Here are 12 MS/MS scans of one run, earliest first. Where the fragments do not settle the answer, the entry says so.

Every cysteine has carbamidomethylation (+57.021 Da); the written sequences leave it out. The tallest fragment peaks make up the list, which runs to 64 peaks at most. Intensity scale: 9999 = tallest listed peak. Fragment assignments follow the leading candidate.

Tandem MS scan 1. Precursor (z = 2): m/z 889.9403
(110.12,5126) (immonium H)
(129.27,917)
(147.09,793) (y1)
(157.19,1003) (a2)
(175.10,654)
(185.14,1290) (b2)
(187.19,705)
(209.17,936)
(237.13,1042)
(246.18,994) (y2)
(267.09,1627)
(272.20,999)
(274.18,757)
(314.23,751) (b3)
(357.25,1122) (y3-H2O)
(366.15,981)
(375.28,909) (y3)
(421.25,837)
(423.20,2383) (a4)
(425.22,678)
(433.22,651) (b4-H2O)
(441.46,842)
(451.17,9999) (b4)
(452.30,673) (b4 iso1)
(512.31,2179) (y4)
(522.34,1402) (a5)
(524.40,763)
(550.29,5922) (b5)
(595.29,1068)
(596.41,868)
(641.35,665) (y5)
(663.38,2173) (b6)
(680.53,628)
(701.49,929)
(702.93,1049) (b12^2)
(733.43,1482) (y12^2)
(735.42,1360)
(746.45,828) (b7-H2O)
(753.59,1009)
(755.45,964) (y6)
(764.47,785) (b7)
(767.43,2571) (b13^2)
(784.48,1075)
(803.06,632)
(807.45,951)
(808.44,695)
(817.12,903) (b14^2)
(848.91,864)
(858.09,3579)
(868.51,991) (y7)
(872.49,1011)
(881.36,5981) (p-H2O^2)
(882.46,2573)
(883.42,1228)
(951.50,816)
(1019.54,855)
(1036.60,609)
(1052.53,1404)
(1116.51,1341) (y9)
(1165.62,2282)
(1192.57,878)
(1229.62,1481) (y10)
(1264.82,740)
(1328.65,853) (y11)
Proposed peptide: [Delta:H(2)C(2)]-SAEHVLTM[Oxidation]LNEHEVK
Confidence: 0.85

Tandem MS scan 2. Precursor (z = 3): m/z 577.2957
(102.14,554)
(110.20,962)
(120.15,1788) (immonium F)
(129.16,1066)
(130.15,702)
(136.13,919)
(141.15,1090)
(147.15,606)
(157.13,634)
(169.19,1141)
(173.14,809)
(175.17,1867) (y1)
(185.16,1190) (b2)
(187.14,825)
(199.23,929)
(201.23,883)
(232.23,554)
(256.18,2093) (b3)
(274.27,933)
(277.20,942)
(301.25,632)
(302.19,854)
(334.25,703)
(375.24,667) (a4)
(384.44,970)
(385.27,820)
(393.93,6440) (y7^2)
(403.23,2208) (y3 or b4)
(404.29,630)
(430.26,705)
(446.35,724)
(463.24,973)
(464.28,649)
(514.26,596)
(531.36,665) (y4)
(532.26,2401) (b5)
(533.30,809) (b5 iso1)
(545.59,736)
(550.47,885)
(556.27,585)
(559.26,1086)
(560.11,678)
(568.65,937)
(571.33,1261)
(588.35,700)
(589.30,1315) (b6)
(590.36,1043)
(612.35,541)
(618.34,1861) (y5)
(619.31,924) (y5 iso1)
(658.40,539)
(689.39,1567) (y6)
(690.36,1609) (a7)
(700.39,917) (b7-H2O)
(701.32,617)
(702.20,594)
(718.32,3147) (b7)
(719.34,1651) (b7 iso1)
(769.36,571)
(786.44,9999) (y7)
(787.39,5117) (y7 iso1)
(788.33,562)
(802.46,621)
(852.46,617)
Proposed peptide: [Acetyl]-AAAFEGELIPASQIDR
Confidence: 0.85

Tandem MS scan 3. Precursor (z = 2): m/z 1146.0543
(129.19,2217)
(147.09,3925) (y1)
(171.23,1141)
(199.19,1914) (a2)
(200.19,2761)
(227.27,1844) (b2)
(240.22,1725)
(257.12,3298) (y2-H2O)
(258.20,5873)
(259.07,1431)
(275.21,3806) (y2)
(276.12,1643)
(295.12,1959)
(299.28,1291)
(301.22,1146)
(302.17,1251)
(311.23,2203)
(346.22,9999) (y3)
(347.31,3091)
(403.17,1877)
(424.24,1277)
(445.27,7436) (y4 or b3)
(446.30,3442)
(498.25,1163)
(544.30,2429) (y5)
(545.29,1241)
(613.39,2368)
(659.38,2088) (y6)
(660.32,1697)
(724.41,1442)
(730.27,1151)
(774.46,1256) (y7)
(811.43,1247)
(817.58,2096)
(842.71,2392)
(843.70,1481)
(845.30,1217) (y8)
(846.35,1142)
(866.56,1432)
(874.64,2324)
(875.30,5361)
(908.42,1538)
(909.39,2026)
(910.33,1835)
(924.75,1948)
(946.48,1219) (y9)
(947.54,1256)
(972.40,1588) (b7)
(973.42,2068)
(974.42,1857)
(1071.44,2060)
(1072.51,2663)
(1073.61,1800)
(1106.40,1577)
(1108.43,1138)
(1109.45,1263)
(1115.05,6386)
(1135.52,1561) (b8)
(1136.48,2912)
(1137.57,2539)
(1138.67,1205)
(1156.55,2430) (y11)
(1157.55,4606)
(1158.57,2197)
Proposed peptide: LLW[Dioxidation]M[Oxidation]QDHYPLTADDVVAQK
Confidence: 0.75

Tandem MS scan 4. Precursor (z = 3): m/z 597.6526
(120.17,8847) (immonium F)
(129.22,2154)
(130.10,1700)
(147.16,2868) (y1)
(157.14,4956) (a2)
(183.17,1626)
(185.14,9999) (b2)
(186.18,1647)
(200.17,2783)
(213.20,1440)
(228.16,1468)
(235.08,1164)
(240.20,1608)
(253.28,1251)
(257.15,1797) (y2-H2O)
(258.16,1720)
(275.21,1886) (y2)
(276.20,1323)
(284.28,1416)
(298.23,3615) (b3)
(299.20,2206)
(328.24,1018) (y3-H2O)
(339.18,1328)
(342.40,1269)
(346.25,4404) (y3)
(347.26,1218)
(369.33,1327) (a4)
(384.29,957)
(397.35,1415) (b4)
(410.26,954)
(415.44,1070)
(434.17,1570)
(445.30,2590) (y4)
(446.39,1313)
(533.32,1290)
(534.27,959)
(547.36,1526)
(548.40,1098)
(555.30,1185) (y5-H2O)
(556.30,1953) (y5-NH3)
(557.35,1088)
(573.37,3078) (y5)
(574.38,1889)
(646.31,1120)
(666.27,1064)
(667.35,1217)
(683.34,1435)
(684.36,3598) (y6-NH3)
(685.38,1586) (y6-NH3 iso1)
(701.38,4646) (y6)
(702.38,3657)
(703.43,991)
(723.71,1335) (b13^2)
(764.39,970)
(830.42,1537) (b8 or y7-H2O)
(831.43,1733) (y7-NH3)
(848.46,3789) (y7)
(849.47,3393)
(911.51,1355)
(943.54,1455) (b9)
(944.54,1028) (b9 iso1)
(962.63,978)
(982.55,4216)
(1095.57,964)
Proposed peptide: IAIVNM[Oxidation]GN[Deamidated]LFQQVAQK
Confidence: 0.85
Next best: IAIVN[Deamidated]M[Oxidation]GNLFQQVAQK (confidence 0.05)

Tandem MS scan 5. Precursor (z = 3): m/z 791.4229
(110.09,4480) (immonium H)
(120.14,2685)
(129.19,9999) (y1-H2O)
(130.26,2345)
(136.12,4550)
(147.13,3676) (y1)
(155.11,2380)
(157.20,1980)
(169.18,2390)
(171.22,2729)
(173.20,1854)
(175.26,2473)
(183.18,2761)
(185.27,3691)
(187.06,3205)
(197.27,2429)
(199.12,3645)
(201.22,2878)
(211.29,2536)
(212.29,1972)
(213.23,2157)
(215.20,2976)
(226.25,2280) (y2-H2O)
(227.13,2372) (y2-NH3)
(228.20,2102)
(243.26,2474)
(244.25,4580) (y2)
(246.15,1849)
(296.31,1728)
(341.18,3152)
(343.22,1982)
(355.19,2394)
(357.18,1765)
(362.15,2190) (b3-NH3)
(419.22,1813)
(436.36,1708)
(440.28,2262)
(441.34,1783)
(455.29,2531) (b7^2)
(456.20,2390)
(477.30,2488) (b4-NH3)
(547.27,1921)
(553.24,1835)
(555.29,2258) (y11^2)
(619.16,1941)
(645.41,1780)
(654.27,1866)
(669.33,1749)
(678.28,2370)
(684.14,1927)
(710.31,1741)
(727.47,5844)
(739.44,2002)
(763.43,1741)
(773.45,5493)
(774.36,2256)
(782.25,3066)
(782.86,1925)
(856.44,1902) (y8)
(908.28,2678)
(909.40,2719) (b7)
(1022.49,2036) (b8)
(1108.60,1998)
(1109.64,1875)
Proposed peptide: QIHDWNDLIKPGVSVITPN[Deamidated]PK
Confidence: 0.60

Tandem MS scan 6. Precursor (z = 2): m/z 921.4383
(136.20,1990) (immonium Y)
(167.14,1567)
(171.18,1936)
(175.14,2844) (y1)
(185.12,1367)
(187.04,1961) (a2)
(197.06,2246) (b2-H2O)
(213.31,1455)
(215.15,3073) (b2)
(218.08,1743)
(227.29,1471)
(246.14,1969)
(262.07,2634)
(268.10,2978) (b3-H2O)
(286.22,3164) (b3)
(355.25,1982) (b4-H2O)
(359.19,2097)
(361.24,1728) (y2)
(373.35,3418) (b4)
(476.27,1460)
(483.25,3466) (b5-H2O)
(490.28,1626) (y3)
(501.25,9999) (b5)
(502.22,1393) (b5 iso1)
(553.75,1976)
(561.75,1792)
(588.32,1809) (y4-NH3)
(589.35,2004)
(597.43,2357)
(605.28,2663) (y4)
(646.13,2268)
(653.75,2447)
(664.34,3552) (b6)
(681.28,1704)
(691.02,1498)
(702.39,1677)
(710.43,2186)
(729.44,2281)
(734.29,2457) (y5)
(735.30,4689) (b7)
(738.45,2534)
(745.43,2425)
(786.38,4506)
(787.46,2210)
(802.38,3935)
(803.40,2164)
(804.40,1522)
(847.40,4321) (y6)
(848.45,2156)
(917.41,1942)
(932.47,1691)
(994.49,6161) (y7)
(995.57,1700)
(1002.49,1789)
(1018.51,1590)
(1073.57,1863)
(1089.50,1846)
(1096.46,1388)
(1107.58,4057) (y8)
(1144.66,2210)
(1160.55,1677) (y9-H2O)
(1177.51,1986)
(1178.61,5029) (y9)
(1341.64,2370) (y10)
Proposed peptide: [Delta:H(2)C(2)]-TSASQYALFLEDEWR
Confidence: 0.45
Next best: [Delta:H(2)C(2)]-TSASQYALFIEDEWR (confidence 0.45)

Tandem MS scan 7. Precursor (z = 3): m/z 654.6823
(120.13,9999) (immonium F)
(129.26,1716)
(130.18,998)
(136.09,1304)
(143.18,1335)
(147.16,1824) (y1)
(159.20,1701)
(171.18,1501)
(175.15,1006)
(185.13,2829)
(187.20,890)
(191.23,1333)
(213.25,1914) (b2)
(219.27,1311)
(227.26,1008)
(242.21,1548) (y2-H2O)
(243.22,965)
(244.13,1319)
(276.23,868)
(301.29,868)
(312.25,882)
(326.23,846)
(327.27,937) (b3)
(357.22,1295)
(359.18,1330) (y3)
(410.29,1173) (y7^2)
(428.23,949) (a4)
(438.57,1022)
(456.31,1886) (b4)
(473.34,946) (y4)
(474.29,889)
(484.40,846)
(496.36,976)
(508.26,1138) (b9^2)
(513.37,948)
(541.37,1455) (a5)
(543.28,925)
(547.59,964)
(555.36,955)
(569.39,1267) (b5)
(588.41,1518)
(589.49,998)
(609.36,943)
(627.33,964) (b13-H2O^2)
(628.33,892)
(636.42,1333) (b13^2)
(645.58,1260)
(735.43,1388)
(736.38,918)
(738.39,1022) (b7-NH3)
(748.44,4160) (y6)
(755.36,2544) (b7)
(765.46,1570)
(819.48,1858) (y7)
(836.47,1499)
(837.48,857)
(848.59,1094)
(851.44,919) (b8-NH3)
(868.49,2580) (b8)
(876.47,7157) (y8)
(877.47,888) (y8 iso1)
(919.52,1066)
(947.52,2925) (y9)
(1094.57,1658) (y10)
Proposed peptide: IVNELEGIFAGAGW[Dioxidation]NVIK
Confidence: 0.90

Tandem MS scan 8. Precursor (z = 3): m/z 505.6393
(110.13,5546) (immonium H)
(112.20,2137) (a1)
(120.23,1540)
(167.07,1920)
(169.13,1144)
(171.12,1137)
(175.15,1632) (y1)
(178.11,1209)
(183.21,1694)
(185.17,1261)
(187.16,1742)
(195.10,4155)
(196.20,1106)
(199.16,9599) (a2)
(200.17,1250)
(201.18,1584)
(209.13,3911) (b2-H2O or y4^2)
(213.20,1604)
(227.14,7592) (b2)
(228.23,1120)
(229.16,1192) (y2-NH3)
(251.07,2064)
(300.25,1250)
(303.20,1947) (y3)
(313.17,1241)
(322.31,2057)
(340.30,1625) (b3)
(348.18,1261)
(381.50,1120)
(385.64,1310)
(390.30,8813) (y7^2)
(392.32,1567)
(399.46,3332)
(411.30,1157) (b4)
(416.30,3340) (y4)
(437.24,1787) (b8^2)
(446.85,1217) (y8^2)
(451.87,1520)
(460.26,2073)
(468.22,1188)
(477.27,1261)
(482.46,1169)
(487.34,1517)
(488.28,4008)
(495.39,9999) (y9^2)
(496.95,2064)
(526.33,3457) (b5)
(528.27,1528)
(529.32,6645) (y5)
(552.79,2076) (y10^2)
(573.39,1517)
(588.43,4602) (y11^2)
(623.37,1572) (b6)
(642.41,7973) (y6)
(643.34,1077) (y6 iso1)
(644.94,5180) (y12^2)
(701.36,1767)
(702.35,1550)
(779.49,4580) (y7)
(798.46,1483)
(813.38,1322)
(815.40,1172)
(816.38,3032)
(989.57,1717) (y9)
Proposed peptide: [Delta:H(2)C(2)]-ISLADPLHLILGAR
Confidence: 0.65

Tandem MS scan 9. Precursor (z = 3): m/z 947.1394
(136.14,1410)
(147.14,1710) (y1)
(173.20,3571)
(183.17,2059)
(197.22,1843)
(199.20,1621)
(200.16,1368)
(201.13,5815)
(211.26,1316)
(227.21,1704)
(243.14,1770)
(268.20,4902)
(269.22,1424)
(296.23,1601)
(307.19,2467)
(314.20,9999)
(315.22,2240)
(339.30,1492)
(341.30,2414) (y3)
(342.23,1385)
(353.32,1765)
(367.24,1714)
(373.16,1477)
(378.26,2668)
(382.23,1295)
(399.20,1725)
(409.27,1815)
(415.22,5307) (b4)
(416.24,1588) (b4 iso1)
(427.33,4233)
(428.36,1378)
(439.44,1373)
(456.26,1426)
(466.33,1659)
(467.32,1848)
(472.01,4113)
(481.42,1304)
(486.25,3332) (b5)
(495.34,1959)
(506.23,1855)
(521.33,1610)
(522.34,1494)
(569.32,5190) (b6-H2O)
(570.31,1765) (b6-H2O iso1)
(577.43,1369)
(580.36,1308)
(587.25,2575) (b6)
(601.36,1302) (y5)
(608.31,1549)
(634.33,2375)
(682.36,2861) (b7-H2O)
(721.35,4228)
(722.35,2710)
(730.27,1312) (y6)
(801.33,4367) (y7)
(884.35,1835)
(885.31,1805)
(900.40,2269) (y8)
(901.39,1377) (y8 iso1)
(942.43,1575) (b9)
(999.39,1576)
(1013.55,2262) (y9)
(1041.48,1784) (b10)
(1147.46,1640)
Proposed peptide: [Acetyl]-LGAMATINQVIDQETAQLVAEEMGHK
Confidence: 0.80
Next best: SILILGAGPIVIGQACEFDYSGAQACK as its M+1 isotope (confidence 0.05)

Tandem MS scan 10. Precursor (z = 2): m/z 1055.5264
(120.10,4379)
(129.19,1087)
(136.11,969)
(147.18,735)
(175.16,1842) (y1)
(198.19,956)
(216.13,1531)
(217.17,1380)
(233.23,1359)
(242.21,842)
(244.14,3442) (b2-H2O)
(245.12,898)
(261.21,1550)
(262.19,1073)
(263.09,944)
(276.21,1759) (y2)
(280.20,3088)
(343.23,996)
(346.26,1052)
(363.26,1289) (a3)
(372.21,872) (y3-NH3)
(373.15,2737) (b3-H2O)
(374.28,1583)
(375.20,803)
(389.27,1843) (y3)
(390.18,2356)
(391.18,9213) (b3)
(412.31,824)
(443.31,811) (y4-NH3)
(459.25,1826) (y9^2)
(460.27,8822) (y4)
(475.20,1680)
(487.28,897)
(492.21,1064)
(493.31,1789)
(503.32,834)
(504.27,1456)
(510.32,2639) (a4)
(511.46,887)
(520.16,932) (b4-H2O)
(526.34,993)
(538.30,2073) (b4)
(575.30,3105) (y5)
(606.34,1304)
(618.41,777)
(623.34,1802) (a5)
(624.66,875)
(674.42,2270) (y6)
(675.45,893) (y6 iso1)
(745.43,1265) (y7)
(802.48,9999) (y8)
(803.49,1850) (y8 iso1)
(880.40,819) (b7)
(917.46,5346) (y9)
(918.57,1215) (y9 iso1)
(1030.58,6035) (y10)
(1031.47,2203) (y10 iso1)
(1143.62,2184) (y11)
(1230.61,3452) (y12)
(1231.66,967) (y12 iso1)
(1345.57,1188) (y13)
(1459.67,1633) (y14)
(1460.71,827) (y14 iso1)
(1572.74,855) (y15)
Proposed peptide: FNQ[Deamidated]FINDSLLDGAVDALTR
Confidence: 0.60
Next best: FN[Deamidated]QFINDSLLDGAVDALTR (confidence 0.35)

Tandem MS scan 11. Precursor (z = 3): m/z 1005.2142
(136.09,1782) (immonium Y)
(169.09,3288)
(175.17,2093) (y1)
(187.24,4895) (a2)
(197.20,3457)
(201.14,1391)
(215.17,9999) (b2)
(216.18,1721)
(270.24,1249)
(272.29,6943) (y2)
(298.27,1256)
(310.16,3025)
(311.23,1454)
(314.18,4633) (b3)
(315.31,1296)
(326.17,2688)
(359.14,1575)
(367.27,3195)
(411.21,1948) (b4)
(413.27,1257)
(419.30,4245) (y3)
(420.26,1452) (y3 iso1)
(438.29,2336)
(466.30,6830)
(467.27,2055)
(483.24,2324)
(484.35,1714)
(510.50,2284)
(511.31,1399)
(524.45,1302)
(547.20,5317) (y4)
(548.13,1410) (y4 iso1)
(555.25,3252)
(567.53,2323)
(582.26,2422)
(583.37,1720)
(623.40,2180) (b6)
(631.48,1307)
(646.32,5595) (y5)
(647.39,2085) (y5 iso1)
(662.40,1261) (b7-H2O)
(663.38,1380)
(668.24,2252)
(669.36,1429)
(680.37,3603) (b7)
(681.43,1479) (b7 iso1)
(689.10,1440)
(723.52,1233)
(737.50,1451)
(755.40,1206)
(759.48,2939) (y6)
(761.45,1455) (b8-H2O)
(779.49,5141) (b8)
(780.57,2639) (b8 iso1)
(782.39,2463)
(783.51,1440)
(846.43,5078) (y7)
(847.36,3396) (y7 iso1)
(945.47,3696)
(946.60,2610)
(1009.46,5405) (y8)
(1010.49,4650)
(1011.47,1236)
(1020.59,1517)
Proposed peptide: TLVPVLGVPVQ[Deamidated]SAALSGVDSLYSIVQM[Oxidation]PR
Confidence: 0.45
Next best: TLVPVLGVPVQSAALSGVDSLYSIVQM[Oxidation]PR as its M+1 isotope (confidence 0.20)

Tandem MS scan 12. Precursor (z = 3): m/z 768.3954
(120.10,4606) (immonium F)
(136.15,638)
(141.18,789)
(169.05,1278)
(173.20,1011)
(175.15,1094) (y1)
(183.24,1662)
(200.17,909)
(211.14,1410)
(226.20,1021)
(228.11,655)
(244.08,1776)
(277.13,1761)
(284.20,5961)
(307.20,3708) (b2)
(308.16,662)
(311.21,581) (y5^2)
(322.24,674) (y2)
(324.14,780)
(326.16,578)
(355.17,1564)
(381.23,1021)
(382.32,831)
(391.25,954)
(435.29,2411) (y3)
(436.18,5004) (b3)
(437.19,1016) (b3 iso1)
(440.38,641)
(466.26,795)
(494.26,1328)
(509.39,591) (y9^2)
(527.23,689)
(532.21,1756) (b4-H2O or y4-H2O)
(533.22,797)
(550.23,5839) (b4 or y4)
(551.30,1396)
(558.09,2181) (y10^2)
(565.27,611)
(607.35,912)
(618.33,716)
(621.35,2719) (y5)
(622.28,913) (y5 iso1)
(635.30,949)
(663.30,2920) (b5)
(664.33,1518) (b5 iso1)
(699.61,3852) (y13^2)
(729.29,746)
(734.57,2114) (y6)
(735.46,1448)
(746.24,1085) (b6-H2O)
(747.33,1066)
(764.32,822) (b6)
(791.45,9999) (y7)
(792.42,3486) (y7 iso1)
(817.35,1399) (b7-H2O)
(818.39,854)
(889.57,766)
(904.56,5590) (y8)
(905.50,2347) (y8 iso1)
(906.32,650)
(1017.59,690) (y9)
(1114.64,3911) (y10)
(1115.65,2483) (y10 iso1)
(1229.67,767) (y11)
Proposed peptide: [Formyl]-MFENITAAPADPILGLADLFR
Confidence: 0.80

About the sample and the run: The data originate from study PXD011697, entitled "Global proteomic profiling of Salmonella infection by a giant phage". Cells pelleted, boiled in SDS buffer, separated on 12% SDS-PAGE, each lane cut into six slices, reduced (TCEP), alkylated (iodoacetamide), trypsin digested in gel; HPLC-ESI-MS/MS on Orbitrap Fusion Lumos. The proteins were cleaved with trypsin. The instrument was Orbitrap Fusion Lumos. Fragment m/z values are accurate only to about 0.5.